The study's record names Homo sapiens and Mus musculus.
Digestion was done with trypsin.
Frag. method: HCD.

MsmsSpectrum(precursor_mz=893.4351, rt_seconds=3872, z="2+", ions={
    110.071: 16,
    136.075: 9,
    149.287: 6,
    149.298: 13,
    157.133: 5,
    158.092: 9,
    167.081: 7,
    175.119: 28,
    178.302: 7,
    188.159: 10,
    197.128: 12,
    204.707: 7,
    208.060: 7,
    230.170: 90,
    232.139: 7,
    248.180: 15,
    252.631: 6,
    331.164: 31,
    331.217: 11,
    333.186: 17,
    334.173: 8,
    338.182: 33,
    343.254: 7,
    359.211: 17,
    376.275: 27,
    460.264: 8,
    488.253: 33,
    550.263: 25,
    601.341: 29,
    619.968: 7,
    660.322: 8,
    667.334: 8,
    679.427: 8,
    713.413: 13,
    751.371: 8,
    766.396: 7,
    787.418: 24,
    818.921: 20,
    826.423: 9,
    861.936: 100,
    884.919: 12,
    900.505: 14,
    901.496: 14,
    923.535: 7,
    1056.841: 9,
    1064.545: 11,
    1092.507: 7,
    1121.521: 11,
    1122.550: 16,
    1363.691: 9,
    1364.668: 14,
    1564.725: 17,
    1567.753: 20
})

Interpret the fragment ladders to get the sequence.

Since the precursor at m/z 893.4351 has charge 2+, its neutral mass is 1784.856 Da.

y series (read from the C-terminus; start 19.018, water plus a proton):
y1 175.119: +156.101 = R
y2 232.139: +57.020 = G
y3 333.186: +101.047 = T
What remains between the final y ion and the whole peptide (MH+)? 1452.68 = a gap that this step does not resolve

b series read N-terminus first; origin at a proton (1.007):
b1 359.211: +358.204 = E with the terminal +229.16
b2 488.253: +129.042 = E
b3 601.341: +113.088 = L/I
b4 787.418: +186.077 = W
b5 900.505: +113.087 = L/I

The complement of y 333.186 lies 553.18 from b 900.505: a gap that this step does not resolve

Combined: [TMT6plex]-EELWL(553.18 Da)TGR. These steps give only the mass of each gap. L = Leu or Ile.

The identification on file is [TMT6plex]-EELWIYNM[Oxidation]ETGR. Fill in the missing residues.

The gap of 553.18 is YNM[Oxidation]E, calculated 553.184.
The whole peptide comes to 1784.861 Da, against 1784.856 measured.

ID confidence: very high
Peak annotations: 136.08 imm Y, 158.09 y_1-NH3+, 175.12 y_1+, 230.17 intact tag, 232.14 y_2+, 331.22 a_1+, 333.19 y_3+, 359.21 b_1+, 460.26 a_2+, 488.25 b_2+, 601.34 b_3+, 787.42 b_4+, 884.92 p-NH3++, 900.51 b_5+